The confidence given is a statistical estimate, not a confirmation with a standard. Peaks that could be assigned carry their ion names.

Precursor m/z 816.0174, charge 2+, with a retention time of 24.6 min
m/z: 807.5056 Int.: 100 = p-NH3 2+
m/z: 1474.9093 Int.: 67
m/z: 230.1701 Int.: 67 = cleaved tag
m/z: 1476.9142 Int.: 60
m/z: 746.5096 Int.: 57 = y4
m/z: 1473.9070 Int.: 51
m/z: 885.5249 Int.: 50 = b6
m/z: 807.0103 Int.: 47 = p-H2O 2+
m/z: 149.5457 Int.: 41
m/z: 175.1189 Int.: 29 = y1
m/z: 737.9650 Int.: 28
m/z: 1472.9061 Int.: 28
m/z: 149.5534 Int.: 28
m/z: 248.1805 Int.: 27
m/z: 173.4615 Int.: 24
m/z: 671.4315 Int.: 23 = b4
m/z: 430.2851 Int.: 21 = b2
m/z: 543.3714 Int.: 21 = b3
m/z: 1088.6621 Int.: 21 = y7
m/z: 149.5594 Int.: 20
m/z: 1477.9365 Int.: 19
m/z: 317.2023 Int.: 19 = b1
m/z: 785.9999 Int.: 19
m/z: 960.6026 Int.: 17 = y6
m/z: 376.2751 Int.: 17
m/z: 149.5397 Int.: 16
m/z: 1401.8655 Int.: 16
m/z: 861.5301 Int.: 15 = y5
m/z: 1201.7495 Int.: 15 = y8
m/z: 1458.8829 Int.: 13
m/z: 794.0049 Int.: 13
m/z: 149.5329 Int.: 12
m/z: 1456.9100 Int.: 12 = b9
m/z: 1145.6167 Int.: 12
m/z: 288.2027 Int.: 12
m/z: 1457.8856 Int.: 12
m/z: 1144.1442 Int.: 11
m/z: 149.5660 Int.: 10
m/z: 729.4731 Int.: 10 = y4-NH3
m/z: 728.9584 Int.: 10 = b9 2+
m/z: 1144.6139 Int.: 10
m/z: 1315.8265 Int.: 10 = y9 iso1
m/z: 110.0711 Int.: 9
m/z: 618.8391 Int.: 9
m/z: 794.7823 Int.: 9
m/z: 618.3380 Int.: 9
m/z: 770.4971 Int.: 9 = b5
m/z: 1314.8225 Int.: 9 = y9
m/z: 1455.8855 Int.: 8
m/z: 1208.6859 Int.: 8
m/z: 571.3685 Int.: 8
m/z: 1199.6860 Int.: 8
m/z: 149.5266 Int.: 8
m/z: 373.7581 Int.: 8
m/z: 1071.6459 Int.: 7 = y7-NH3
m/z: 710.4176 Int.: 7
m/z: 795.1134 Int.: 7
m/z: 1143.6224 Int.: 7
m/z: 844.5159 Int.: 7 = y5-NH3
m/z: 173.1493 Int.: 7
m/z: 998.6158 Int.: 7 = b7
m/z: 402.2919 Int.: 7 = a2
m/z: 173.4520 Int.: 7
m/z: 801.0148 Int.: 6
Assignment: [+229.1629]-SLLQVDLTK[+229.1629]R (very high, 99%)
Modified residues: a TMT 6/10/11-plex tag on the N-terminus and a TMT 6/10/11-plex tag on K9; Monoisotopic mass: 1630.0183 Da; Precursor mass error: +1.2 ppm; Cleavages seen: 8 of 9; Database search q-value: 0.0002; Protein match: cAMP-dependent protein kinase catalytic subunit gamma (PRKACG, P22612); Taxon: Homo sapiens

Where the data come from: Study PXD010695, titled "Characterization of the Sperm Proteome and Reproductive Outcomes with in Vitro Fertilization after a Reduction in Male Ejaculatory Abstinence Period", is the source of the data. Material from Homo sapiens was analysed. Proteolysis was carried out with trypsin. Acquired on Orbitrap Fusion with HCD.